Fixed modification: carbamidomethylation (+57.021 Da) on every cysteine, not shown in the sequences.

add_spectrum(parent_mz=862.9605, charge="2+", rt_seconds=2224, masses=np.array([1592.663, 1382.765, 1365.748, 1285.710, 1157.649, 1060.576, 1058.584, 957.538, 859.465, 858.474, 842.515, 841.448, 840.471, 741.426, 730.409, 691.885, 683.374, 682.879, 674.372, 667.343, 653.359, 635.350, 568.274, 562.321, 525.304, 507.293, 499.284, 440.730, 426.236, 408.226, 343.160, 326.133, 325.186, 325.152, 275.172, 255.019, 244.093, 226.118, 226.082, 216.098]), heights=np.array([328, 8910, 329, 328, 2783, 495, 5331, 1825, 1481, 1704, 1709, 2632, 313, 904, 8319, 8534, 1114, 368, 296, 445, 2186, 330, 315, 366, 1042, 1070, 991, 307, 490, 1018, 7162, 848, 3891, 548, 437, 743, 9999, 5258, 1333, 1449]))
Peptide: NEVPQVTVQPASTVQK
Posterior probability: 99%
Alternative assignments: none
Modified residues: none | Bonds covered: 10 of 15 | Protein match: Brother of CDO (BOC, Q9BWV1) | Observed mass: 1723.906 Da | Order taken from the database: N1-E2, P10-A11, S12-V14, Q15-K16
Peak identities: 216.098 [a2]; 226.082 [b2-H2O]; 226.118 [int(PQ)]; 244.093 [b2]; 275.172 [y2]; 325.152 [b3-H2O]; 325.186 [int(VPQ)]; 326.133 [b3-NH3]; 343.160 [b3]; 426.236 [int(PQVT)]; 525.304 [int(PQVTV)]; 562.321 [y5]; 568.274 [b5]; 653.359 [int(PQVTVQ)]; 667.343 [b6]; 682.879 [y13-H2O++]; 683.374 [y13-NH3++]; 691.885 [y13++]; 730.409 [y7]; 741.426 [y14++]; 841.448 [y8-NH3]; 858.474 [y8]; 957.538 [y9]; 1058.584 [y10]; 1157.649 [y11]; 1285.710 [y12]; 1365.748 [y13-NH3]; 1382.765 [y13]

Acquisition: The sample comes from Homo sapiens. MS2 fragmentation method: HCD.